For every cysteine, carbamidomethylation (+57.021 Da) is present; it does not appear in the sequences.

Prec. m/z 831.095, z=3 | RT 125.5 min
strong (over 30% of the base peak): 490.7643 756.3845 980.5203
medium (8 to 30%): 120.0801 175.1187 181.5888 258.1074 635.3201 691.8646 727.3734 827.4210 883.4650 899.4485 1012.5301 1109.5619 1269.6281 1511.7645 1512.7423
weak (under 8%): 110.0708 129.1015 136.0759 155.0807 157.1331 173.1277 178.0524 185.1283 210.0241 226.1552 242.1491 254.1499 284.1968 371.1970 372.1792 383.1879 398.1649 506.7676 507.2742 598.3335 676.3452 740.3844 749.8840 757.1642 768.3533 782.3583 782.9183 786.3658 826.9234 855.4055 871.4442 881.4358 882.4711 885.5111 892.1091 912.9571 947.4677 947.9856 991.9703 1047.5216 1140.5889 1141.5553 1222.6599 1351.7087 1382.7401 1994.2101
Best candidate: VPGDQTSTIIQELEPGVEYFIR [98%]
Molecular formula: C112H175N27O37
Calculated mass: 2490.2642 Da
Explained intensity: 58%
Residues whose order the peaks leave open: V1-G3, D4-T8, G16-V17, Y19-I21
Annotated peaks: 980.5203 = y8, 490.7643 = y8++, 1012.5301 = b10, 899.4485 = b9, 1109.5619 = y9, 883.4650 = y7, 1511.7645 = b14, 120.0801 = Imm-F, 1269.6281 = b12, 175.1187 = y1, 258.1074 = int QE, 727.3734 = y5, 1222.6599 = y10, 768.3533 = b8-H2O, 598.3335 = y4, 398.1649 = int PGDQ, 676.3452 = y11++, 242.1491 = int IQ, 1140.5889 = b11, 254.1499 = b3, 136.0759 = Imm-Y, 226.1552 = a3, 740.3844 = y12++, 1351.7087 = y11, 372.1792 = int ELE, 881.4358 = b9-H2O, 155.0807 = int PG, 786.3658 = b8

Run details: Material from Homo sapiens was analysed. Sample conditions: material: sural nerve tissue, fresh frozen; extract: RIPA buffer then 8 M urea, Bullet Blender; dose: 600 µg tissue. The protein sample was treated with trypsin for digestion. The instrument in this experiment was Orbitrap Eclipse; ions were fragmented by HCD.